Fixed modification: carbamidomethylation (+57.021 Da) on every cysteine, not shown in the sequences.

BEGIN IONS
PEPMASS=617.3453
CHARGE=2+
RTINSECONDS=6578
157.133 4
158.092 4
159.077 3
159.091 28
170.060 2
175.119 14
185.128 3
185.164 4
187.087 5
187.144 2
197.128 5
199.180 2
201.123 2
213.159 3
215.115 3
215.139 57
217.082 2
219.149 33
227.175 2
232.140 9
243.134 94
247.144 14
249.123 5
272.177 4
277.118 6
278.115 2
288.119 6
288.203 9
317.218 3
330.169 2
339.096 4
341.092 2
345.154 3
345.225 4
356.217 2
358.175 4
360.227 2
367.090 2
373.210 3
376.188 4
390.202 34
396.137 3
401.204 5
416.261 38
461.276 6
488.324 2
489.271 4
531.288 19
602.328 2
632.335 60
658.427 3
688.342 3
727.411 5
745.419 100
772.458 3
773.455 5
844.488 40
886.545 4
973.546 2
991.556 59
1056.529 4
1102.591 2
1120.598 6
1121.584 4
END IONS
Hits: {"LEFVLTDAIGR": "99%"}
Mods: none
Calculated monoisotopic mass: 1232.6765 Da
Bond coverage: 10 of 10
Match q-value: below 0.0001
Observed mass: 1232.676 Da
Residues the ladder does not order: none
What each peak is: 745.419 = y7, 243.134 = b2, 632.335 = y6, 991.556 = y9, 215.139 = a2, 844.488 = y8, 416.261 = y4, 390.202 = b3, 219.149 = int FV-CO, 531.288 = y5, 175.119 = y1, 247.144 = int FV, 232.140 = y2, 277.118 = int EF, 288.119 = int TDA, 461.276 = a4, 1120.598 = y10, 401.204 = int LTDA, 249.123 = int EF-CO, 727.411 = y7-H2O, 489.271 = b4, 345.225 = y3, 376.188 = int EFV, 157.133 = int AI-CO, 158.092 = y1-NH3, 185.164 = int VL-CO, 358.175 = int EFV-H2O, 373.210 = y7²⁺, 213.159 = int VL, 185.128 = int AI, 215.115 = y2-NH3, 360.227 = int FVL, 973.546 = y9-H2O, 1102.591 = y10-H2O, 217.082 = int TD

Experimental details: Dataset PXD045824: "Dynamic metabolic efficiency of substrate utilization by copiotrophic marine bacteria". Species listed for the study: Alteromonas macleodii and Ruegeria pomeroyi DSS-3. Conditions of this sample: strain: DSS-3; material: cells; medium: acetate. The digest was prepared with trypsin. Spectrometer: Orbitrap Fusion.